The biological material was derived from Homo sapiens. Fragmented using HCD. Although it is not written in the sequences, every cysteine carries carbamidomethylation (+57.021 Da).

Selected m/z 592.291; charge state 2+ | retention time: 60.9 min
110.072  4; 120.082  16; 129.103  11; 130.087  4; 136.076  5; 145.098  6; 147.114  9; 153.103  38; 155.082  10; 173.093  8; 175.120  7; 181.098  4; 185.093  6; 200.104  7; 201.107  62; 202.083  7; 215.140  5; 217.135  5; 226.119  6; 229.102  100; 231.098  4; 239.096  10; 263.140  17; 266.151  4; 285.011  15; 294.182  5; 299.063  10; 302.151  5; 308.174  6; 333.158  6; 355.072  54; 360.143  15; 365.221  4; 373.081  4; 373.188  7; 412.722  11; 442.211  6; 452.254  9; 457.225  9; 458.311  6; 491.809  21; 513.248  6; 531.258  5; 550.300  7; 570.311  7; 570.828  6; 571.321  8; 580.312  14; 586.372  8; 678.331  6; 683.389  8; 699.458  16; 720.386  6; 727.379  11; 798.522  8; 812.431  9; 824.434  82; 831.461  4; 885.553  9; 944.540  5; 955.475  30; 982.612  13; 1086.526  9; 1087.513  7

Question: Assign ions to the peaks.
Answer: 147.114 -> y1 +K, 294.182 -> y2 +F, 365.221 -> y3 +A, 452.254 -> y4 +S, 580.312 -> y6 +GA, 727.379 -> y7 +F, 824.434 -> y8 +P, 412.722 -> y8++, 955.475 -> y9 +M, 1086.526 -> y10 +M, 229.102 -> b2 +PM, 360.143 -> b3 +M, 129.103 -> y1-H2O, 130.087 -> y1-NH3, 201.107 -> a2, 302.151 -> PFG internal, 373.188 -> PFGA internal, 531.258 -> PFGASA internal, 120.082 -> F immonium

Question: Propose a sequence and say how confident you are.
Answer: PMMPFGASAFK (prob. 99%)

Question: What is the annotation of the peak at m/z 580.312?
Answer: Peak at m/z 580.312, assigned y6: the last 6 residues (GASAFK), charge 1+.

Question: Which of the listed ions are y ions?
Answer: y1, y2, y3, y4, y6, y7, y8, y9 and y10.

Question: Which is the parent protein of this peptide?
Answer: Serine/threonine-protein kinase PAK 5 (PAK5, Q9P286), residues 295 to 305.

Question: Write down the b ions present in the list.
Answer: b2 and b3.